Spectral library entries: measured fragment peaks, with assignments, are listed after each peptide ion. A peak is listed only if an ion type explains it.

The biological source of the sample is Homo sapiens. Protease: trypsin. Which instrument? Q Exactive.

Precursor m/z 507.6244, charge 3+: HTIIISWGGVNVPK
    110.072 (31) (H immonium)
    129.102 (21) (y1-H2O+)
    147.113 (14) (y1+)
    159.092 (100) (W immonium)
    187.144 (24) (internal-TI-CO)
    214.119 (9) (internal-VN)
    215.140 (11) (internal-TI)
    239.114 (28) (b2+)
    244.166 (55) (y2+)
    271.140 (11) (internal-GVN)
    328.161 (12) (internal-GGVN)
    352.198 (20) (b3+)
    420.223 (12) (y8-NH3++)
    437.285 (9) (a4+)
    447.270 (10) (b4-H2O+)
    465.282 (47) (b4+)
    578.365 (15) (b5+)
    647.390 (21) (b6-H2O+)
    665.394 (11) (b6+)
    670.388 (47) (y7+)
    856.463 (9) (y8+)
Confidence in the match: confident, 99%

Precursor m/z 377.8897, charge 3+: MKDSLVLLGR
    104.053 (14) (M immonium)
    112.088 (5) (R-NH3 immonium)
    158.093 (13) (y1-NH3+)
    175.119 (52) (y1+)
    215.114 (17) (y2-NH3+)
    232.140 (45) (y2+)
    260.144 (7) (b2+)
    345.224 (100) (y3+)
    458.308 (100) (y4+)
    557.376 (11) (y5+)
    575.284 (25) (b5+)
    674.354 (12) (b6+)
Confidence in the match: confident, 98%

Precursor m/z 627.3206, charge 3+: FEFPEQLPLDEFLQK
    101.071 (26) (Q immonium)
    102.055 (12) (E immonium)
    120.081 (100) (F immonium)
    129.102 (16) (y1-H2O+)
    130.087 (10) (y1-NH3+)
    147.113 (13) (y1+)
    227.103 (17) (internal-PE)
    249.124 (17) (a2+)
    258.145 (11) (y2-NH3+)
    277.118 (38) (b2+)
    326.172 (17) (internal-PLD)
    355.162 (72) (internal-PEQ)
    424.188 (15) (b3+)
    455.217 (16) (internal-PLDE)
    495.266 (54) (y8++)
    602.278 (13) (internal-PLDEF)
    778.334 (17) (b6+)
    779.388 (47) (y6+)
    892.478 (17) (y7+)
    989.530 (70) (y8+)
Confidence in the match: confident, 99%

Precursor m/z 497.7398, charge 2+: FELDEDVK
    102.055 (7) (E immonium)
    120.081 (100) (F immonium)
    129.102 (17) (y1-H2O+)
    130.086 (7) (y1-NH3+)
    147.113 (15) (y1+)
    201.124 (5) (internal-LD-CO)
    229.118 (7) (internal-LD)
    245.077 (6) (internal-DE)
    246.181 (17) (y2+)
    249.123 (38) (a2+)
    277.118 (19) (b2+)
    358.162 (2) (internal-ELD)
    360.104 (8) (internal-DED)
    361.208 (5) (y3+)
    473.188 (8) (internal-LDED)
    490.251 (9) (y4+)
    605.278 (8) (y5+)
    718.361 (24) (y6+)
    847.406 (11) (y7+)
Confidence in the match: confident, 99%

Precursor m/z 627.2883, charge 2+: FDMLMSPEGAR
    102.056 (6) (E immonium)
    104.053 (61) (M immonium)
    120.081 (85) (F immonium)
    175.119 (23) (y1+)
    227.103 (21) (internal-PE)
    235.108 (18) (a2+)
    247.075 (7) (internal-DM)
    263.103 (68) (b2+)
    303.176 (18) (y3+)
    394.144 (33) (b3+)
    512.245 (6) (y5-NH3+)
    529.274 (28) (y5+)
    616.306 (59) (y6+)
    747.345 (100) (y7+)
    860.429 (41) (y8+)
    991.461 (22) (y9+)
Confidence in the match: confident, 99%